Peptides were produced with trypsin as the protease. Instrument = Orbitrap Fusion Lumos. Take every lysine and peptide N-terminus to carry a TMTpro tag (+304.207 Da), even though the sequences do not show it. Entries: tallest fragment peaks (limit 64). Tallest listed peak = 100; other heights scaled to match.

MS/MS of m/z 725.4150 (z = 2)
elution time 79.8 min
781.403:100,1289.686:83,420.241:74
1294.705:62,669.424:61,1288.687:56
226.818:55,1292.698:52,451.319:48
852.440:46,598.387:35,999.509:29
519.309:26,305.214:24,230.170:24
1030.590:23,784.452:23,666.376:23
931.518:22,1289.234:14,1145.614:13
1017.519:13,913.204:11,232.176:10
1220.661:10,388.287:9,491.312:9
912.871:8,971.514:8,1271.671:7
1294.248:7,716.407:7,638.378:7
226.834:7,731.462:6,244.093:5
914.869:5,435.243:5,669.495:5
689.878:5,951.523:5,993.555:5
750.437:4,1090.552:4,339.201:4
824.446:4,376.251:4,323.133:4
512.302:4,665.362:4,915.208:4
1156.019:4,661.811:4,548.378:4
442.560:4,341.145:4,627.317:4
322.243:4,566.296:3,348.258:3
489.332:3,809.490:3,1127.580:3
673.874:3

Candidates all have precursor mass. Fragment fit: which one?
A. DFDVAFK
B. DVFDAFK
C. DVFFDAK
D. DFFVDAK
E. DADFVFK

The answer is DVFDAFK, option B. b and y ions matched to peaks: 8 for A, 12 for B, 8 for C, 4 for D and 6 for E.

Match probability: 99%
Fragment ions:
* 781.403 = b4
* 420.241 = b1
* 669.424 = y3
* 451.319 = y1
* 852.440 = b5
* 598.387 = y2
* 999.509 = b6
* 519.309 = b2
* 305.214 = whole tag
* 1030.590 = y6
* 784.452 = y4
* 666.376 = b3
* 931.518 = y5
* 491.312 = a2
* 971.514 = a6
* 716.407 = parent-H2O 2+
* 638.378 = a3
* 824.446 = a5